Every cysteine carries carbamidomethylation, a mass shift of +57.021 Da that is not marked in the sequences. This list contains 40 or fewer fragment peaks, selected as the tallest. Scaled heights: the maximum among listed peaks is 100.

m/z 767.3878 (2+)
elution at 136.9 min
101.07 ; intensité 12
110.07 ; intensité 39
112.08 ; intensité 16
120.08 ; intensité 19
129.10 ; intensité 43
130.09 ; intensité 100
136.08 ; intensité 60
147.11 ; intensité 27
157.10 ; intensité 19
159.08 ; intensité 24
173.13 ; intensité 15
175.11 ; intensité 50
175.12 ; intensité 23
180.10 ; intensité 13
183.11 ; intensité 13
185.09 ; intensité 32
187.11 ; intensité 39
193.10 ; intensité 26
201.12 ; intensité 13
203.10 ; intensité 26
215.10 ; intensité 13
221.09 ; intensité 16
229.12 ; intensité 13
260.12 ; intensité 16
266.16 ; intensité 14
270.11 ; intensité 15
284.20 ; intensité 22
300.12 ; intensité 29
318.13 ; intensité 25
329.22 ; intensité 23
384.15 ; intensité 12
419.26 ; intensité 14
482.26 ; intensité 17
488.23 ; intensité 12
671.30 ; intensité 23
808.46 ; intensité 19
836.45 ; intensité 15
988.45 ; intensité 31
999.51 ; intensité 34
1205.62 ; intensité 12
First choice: LGLYVPHFCYHK (probable, 90%)
Mods: only the fixed ones | Calculated mass: 1532.7598 Da | Mass error: +0.8 ppm | Intensity explained: 36% | Backbone bonds with an ion: 3 of 11 | Protein's organism: Bordetella bronchiseptica | Precursor neutral mass: 1532.761 Da
Assignments:
y1-NH3: 130.09
imm. Y: 136.08
y1-H2O: 129.10
imm. H: 110.07
y7: 988.45
y1: 147.11
b3: 284.20
imm. F: 120.08
y2-H2O: 266.16

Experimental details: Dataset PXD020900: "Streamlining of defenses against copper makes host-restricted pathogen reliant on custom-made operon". The sample was taken from Bordetella bronchiseptica. Cleavage enzyme: trypsin. The peptides were measured on Q Exactive.